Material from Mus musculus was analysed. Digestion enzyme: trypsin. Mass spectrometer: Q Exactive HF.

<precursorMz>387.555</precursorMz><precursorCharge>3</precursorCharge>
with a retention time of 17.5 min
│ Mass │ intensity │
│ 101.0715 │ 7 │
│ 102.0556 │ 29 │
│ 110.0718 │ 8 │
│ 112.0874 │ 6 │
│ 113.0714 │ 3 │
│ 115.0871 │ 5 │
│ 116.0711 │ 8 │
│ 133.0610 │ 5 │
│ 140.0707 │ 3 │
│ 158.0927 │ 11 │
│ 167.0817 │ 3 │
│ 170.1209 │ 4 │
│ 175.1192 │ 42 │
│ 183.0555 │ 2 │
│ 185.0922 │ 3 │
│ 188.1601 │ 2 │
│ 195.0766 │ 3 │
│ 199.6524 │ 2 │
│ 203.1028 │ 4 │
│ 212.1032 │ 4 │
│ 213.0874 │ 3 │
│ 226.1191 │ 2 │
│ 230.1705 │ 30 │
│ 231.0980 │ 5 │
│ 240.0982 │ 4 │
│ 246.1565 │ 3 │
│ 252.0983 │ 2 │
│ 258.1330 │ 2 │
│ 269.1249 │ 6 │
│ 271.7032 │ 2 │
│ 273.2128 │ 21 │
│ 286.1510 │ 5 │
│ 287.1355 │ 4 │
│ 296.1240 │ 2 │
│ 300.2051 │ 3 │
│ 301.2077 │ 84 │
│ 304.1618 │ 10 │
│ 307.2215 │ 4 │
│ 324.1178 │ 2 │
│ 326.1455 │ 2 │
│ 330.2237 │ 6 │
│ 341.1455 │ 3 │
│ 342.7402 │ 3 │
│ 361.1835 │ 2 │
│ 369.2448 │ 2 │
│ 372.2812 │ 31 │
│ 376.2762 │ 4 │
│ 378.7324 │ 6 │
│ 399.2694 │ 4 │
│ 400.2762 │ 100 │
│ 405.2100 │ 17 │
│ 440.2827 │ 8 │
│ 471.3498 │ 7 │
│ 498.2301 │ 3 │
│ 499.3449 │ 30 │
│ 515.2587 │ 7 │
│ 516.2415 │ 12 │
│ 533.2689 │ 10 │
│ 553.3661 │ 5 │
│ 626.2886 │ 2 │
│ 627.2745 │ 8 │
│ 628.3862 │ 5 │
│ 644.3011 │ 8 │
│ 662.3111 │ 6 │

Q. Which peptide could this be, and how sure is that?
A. [TMT6plex]-AVVEQTER
Probability correct: 0.99

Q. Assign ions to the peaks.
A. Imm-Q at 101.07 | Imm-E at 102.06 | Imm-R-NH3 at 112.09 | y1-NH3 at 158.09 | y1 at 175.12 | internal TE-CO at 203.10 | internal TE-H2O at 213.09 | intact tag at 230.17 | internal TE at 231.10 | y4-H2O++ at 258.13 | a1 at 273.21 | y2-H2O at 286.15 | y2-NH3 at 287.14 | b1 at 301.21 | y2 at 304.16 | a2 at 372.28 | b2 at 400.28 | y3 at 405.21 | a3 at 471.35 | b3 at 499.34 | y4-H2O at 515.26 | y4-NH3 at 516.24 | y4 at 533.27 | b4 at 628.39 | y5-H2O at 644.30 | y5 at 662.31